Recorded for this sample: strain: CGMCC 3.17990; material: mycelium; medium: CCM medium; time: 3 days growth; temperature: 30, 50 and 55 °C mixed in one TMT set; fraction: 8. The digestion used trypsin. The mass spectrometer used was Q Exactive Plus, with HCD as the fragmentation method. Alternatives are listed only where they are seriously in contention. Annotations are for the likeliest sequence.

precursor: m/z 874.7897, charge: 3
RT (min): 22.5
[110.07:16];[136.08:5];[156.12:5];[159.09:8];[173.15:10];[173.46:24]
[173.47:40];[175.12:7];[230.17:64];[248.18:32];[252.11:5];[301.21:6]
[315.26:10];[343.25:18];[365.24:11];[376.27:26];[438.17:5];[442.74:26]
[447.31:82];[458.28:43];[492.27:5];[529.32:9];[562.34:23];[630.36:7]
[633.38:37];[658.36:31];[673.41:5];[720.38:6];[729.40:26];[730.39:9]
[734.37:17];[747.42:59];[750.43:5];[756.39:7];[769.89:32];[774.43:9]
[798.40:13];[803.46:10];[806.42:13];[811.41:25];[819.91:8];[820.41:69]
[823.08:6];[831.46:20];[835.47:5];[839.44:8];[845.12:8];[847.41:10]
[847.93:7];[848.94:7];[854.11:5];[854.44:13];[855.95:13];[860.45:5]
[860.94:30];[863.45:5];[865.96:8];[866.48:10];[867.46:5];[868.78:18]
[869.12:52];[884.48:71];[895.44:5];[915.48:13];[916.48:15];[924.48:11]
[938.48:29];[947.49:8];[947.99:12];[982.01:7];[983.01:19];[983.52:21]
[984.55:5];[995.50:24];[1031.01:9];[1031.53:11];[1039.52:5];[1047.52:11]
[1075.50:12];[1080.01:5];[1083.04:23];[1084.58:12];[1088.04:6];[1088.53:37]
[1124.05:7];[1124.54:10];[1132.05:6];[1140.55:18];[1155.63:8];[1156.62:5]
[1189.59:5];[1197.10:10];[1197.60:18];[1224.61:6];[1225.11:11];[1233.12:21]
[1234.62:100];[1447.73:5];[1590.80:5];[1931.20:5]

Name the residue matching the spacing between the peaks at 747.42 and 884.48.
Measured gap 137.06 versus residue mass 137.06: a match to histidine (H).

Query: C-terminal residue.
K (lysine).

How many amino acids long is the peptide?
The peptide has 19 residues.

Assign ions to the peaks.
376.27,y1
447.31,y2
562.34,y3
633.38,y4
747.42,y5
884.48,y6
442.74,y6(2+)
492.27,y7(2+)
1084.58,y8
1155.63,y9
734.37,b10(2+)
769.89,b11(2+)
820.41,b12(2+)
938.48,b14(2+)
995.50,b15(2+)
1031.01,b16(2+)
1088.53,b17(2+)
1124.05,b18(2+)
729.40,y5-H2O
730.39,y5-NH3
866.48,y6-H2O
867.46,y6-NH3
811.41,b12-H2O(2+)
860.94,b13-H2O(2+)
1080.01,b17-NH3(2+)
868.78,precursor-H2O(3+)
869.12,precursor-NH3(3+)
252.11,int(HN)
438.17,int(HNAD)
110.07,imm. H
136.08,imm. Y
159.09,imm. W
230.17,tag ion
1124.54,b18(2+) iso1

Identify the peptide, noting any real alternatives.
1. TK[TMT6plex]LDAEAWC[Carbamidomethyl]YATVHNADAK[TMT6plex] (fairly confident)